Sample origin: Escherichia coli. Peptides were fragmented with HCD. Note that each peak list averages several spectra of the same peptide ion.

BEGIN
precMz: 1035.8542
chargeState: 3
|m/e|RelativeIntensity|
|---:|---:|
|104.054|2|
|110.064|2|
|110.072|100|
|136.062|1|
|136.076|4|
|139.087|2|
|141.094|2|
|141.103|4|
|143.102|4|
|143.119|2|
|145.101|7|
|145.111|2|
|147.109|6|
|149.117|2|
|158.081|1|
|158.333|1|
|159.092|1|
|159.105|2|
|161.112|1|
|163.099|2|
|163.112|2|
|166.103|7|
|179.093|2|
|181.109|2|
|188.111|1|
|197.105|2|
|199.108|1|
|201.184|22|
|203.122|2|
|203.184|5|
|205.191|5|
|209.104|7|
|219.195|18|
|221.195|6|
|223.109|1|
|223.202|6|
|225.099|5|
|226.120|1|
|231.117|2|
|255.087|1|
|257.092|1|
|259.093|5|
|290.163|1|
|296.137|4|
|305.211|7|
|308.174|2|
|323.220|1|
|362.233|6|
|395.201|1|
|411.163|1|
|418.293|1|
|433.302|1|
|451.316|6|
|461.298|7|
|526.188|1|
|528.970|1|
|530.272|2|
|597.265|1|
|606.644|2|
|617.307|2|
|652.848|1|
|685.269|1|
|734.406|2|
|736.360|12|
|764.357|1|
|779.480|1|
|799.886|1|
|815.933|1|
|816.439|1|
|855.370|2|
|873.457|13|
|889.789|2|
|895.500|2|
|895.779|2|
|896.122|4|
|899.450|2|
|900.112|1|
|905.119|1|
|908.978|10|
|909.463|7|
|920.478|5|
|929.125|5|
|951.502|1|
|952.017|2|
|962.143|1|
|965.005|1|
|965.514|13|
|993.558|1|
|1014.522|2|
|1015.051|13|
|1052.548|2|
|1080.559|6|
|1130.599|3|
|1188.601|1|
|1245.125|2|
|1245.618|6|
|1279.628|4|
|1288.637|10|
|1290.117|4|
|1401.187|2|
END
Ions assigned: 223.109 [y2+ +GF]; 530.272 [y5+ +HAV]; 617.307 [y6+ +S]; 362.233 [b1+ +[+304.2054]-G]; 461.298 [b2+ +V]; 736.360 [b4+ +C[+57.0215]D]; 920.478 [b6+ +LA]; 734.406 [b8++ +DK[+304.2054]]; 815.933 [b9++ +Y]; 873.457 [b10++ +D]; 908.978 [b11++ +A]; 965.514 [b12++ +L]; 1015.051 [b13++ +V]; 1080.559 [b14++ +M]; 1245.125 [b17++ +VDD]; 1288.637 [b18++ +S]; 1279.628 [b18-H2O++]; 433.302 [a2+]; 181.109 [int HA-CO]; 197.105 [int SH-CO]; 203.122 [int VM-CO]; 209.104 [int HA]; 225.099 [int SH]; 231.117 [int VM]; 296.137 [int SHA]; 308.174 [int HAV]; 395.201 [int SHAV]; 411.163 [int DSHA]; 104.054 [imm(M)]; 110.072 [imm(H)]; 136.076 [imm(Y)]; 305.211 [whole tag]; 816.439 [b9++ isotope]; 1245.618 [b17++ isotope]
Top candidate: [+304.2054]-GVC[+57.0215]DLADK[+304.2054]YDALVMVDDSHAVGF
Confidence in the match: confident
Next best: nothing close
Elemental formula: C122[13C]14H213N33[15N]2O43S2; Calculated mass: 3104.5408 Da; Intensity explained: 57%; Cleavages seen: 14 of 22; Order not shown by the fragments: C3-D4, L5-A6, D7-K8, V15-D17, H19-V21, G22-F23